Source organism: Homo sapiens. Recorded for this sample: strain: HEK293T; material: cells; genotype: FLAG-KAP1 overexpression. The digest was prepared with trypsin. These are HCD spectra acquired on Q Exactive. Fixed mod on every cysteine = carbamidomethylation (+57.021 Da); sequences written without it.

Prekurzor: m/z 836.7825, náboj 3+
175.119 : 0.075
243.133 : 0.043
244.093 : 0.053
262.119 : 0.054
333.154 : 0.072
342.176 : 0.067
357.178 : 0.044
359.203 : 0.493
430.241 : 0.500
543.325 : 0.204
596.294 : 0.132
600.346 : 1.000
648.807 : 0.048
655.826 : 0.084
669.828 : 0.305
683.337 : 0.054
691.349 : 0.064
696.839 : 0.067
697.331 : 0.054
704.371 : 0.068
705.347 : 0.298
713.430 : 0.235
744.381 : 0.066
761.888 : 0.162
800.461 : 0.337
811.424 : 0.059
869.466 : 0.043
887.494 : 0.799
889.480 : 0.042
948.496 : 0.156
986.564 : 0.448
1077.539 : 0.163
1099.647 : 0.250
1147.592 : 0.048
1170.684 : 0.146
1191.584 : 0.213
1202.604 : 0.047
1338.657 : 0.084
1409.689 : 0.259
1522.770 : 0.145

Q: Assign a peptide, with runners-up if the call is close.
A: GLYRDVMLENFALVSSLGLAPSR (99%)

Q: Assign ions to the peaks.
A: 175.119 is y1, 243.133 is internal LE, 244.093 is internal EN, 262.119 is internal NF, 333.154 is internal NFA, 342.176 is y3-NH3, 357.178 is internal LEN, 359.203 is y3, 430.241 is y4, 543.325 is y5, 596.294 is b10^2+, 600.346 is y6, 669.828 is b11^2+, 696.839 is b12-NH3^2+, 704.371 is b6, 705.347 is b12^2+, 713.430 is y7, 761.888 is b13^2+, 800.461 is y8, 811.424 is b14^2+, 887.494 is y9, 948.496 is b8, 986.564 is y10, 1077.539 is b9, 1099.647 is y11, 1170.684 is y12, 1191.584 is b10, 1338.657 is b11, 1409.689 is b12, 1522.770 is b13

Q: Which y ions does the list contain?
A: y1, y3, y4, y5, y6, y7, y8, y9, y10, y11 and y12.

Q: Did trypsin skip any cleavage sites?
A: missed=1; after R4.

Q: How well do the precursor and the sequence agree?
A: The m/z should be 836.7808 in theory, so the error is +2.0 ppm.

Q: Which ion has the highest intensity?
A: m/z 600.346, ion y6, the last 6 residues (GLAPSR), charge 1+.